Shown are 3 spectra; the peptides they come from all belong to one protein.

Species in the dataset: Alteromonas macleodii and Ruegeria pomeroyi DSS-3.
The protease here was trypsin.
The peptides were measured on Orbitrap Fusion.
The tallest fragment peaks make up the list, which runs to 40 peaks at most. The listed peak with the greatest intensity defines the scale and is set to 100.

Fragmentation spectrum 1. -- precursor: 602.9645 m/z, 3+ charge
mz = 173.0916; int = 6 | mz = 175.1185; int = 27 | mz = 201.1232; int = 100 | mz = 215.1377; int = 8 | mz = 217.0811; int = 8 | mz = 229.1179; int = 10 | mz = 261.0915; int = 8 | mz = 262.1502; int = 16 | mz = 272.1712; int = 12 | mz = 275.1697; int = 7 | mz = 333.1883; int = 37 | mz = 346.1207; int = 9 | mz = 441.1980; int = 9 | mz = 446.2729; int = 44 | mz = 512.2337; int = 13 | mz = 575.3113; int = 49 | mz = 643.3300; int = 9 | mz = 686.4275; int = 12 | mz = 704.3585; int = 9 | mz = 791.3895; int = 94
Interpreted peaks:
mz,ion
201.1232,a2
791.3895,y7
575.3113,y5
446.2729,y4
333.1883,y3
175.1185,y1
262.1502,y2
512.2337,b5-H2O
229.1179,b2
643.3300,b6
704.3585,y6
441.1980,b4-H2O
261.0915,internal-ME
217.0811,internal-SE
173.0916,internal-TA
Best hit: DLETALMELSEELASR
Assignment confidence: 0.99

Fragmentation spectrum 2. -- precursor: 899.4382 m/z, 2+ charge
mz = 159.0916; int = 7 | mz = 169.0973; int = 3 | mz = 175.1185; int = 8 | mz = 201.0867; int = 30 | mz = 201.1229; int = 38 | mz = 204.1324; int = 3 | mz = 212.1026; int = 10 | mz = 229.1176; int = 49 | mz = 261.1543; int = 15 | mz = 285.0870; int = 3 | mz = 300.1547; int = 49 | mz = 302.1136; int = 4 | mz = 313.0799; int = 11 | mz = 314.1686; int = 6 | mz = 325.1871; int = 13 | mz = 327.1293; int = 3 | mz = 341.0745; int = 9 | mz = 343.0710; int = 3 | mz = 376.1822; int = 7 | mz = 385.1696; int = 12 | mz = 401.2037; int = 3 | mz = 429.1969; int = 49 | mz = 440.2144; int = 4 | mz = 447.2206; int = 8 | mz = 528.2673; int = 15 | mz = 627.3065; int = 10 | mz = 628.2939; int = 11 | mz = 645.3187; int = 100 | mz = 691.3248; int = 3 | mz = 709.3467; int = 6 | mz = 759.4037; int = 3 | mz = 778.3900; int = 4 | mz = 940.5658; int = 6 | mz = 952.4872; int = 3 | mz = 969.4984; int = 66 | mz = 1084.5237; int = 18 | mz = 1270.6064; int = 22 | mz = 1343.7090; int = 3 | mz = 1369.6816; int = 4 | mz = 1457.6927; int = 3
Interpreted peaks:
mz,ion
645.3187,y6
969.4984,y9
229.1176,b2
300.1547,b3
429.1969,b4
201.1229,a2
201.0867,internal-AE
1270.6064,y11
1084.5237,y10
261.1543,y2
528.2673,b5
325.1871,internal-PNI
385.1696,internal-PTAD
628.2939,y6-NH3
627.3065,y6-H2O
212.1026,internal-PN
447.2206,y4
376.1822,y3
159.0916,Imm-W
314.1686,internal-LAE
440.2144,internal-DPNI
1369.6816,y12
302.1136,internal-WD
401.2037,a4
327.1293,internal-DPN
Best hit: DLAEVWDPNIPTADNK
Assignment confidence: 0.99

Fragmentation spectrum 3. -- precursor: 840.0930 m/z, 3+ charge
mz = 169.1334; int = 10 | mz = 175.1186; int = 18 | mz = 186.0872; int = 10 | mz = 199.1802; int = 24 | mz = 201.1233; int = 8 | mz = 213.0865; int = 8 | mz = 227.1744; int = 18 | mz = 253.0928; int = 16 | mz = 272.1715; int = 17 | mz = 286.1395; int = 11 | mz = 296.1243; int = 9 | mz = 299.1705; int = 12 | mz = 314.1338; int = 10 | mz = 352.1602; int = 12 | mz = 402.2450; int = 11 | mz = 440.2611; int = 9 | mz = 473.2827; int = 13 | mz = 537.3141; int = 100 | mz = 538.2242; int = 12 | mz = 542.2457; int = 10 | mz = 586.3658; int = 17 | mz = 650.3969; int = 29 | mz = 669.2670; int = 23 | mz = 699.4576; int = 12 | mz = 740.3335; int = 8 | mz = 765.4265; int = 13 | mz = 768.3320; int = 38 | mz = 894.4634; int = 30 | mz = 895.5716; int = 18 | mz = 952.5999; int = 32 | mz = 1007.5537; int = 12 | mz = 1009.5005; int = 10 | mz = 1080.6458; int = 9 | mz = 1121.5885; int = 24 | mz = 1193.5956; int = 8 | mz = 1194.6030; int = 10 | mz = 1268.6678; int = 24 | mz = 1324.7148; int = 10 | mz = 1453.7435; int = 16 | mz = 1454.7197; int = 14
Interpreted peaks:
mz,ion
768.3320,b7
952.5999,y10
669.2670,b6
895.5716,y9
175.1186,y1
586.3658,y6
253.0928,b2
473.2827,y5
352.1602,b3
299.1705,internal-AGIG
538.2242,b5
286.1395,internal-VAD
402.2450,y4
1324.7148,y13
542.2457,internal-PDTID
314.1338,internal-PDT
1080.6458,y11
296.1243,internal-PDT-H2O
1193.5956,y23-NH3(2+)
740.3335,a7
Best hit: DHVADMVPDTIDEQGPVIIAGIGR
Assignment confidence: 0.99
Apparently also in the isolation window: ILGQFNLEDIPPAPR, charge 2, m/z 840.46; its peaks: b2 227.1744, y2 272.1715, y4 440.2611, y5 537.3141, y6 650.3969, y7 765.4265, y8 894.4634, y9 1007.5537, y10 1121.5885, y11 1268.6678, y13 1453.7435

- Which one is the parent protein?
  Glutathione-regulated potassium-efflux system protein (SPO1424, Q5LTJ0, Ruegeria pomeroyi).

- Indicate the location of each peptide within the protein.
  DHVADMVPDTIDEQGPVIIAGIGR (410-433), DLAEVWDPNIPTADNK (581-596), DLETALMELSEELASR (608-623).

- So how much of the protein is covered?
  Together they cover 56 out of 626 residues (9%).